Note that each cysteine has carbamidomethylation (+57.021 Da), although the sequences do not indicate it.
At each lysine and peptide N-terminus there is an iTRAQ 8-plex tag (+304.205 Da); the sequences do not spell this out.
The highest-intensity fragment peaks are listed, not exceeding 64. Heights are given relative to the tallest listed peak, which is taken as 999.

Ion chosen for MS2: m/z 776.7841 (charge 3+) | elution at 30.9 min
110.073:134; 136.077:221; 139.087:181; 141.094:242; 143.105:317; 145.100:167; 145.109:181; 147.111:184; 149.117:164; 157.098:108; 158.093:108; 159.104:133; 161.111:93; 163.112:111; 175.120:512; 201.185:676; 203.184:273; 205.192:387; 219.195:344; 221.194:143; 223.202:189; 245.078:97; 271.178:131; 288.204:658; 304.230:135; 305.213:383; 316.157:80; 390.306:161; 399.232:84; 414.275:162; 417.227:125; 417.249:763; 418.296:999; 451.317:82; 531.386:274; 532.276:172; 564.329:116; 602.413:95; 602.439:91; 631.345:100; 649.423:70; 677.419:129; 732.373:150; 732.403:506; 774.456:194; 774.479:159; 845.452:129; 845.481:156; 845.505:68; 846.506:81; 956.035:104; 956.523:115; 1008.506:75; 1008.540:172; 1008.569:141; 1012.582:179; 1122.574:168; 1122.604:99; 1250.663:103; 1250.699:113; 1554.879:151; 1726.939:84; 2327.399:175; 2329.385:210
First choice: ILAGDKNYITVDELR, secure, 99%
Modified residues: only the fixed ones
Share of listed intensity explained: 49%
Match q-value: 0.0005
Stretches of unproven order: G4-D5
Fragment annotation: 175.120 y1 | 288.204 y2 | 417.249 y3 | 532.276 y4 | 631.345 y5 | 732.403 y6 | 845.481 y7 | 1008.540 y8 | 1122.574 y9 | 1554.879 y10 | 1726.939 y12 | 956.035 y14++ | 418.296 b1 | 531.386 b2 | 602.413 b3 | 774.479 b5 | 158.093 y1-NH3 | 271.178 y2-NH3 | 399.232 y3-H2O | 1012.582 b13-NH3++ | 390.306 a1 | 245.078 int DE | 136.077 immonium Y | 305.213 intact tag

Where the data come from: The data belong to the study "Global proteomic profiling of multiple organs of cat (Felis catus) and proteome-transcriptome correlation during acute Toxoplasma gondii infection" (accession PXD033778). Organism(s): Felis catus. Experimental condition: time: 7 days post-infection. Digestion: trypsin. Which instrument? TripleTOF 5600.